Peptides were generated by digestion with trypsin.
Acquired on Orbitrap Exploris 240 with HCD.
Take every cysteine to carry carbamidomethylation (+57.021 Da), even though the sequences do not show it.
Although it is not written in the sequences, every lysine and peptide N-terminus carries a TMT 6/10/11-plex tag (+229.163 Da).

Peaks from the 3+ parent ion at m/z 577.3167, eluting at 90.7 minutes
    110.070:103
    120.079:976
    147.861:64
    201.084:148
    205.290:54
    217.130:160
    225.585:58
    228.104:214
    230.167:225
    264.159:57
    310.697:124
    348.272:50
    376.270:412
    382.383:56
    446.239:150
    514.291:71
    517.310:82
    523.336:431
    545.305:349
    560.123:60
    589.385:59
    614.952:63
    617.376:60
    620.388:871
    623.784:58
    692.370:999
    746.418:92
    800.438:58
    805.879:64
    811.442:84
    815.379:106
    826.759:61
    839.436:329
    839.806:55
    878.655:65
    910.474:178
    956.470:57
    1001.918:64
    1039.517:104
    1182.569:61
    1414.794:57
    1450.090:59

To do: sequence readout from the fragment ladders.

Given a precursor m/z of 577.3167 and a charge of 3+, the neutral mass equals 1728.928 Da.

The y-ion series, read from the C-terminus, with a start of 19.018 (water plus a proton):
y1 376.270: +357.252 = K(+229.16)
y2 523.336: +147.066 = F
y3 620.388: +97.052 = P
Spacing between the final y ion and MH+: 1109.55 = a stretch that the mass alone does not identify

The b series goes from the N-terminus, and its starting value is a proton (1.007):
b2 446.239: +445.232 = a gap consistent with D + T, or E + S, after taking off the terminal +229.16
b3 545.305: +99.066 = V
b4 692.370: +147.065 = F
b5 839.436: +147.066 = F
b6 910.474: +71.038 = A
b7 1039.517: +129.043 = E

Given the precursor mass, the b ion at 1039.517 and the y ion at 620.388 break bonds that are 71.04 apart: A

Result: <445.232>VFFAEAPFK, incomplete where a mass is shown.

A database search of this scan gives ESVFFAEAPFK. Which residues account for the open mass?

[+229.1629]-ES accounts for the 445.232 gap (calc. 445.238).
Its calculated mass is 1728.949 Da, and the precursor gives 1728.928.

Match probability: 0.99
Fragment matches: [(120.079, "Imm-F"), (201.084, "int AE"), (230.167, "intact tag"), (310.697, "y3^2"), (376.270, "y1"), (446.239, "b2"), (517.310, "a3"), (523.336, "y2"), (545.305, "b3"), (620.388, "y3"), (692.370, "b4"), (811.442, "a5"), (839.436, "b5"), (910.474, "b6"), (1039.517, "b7")]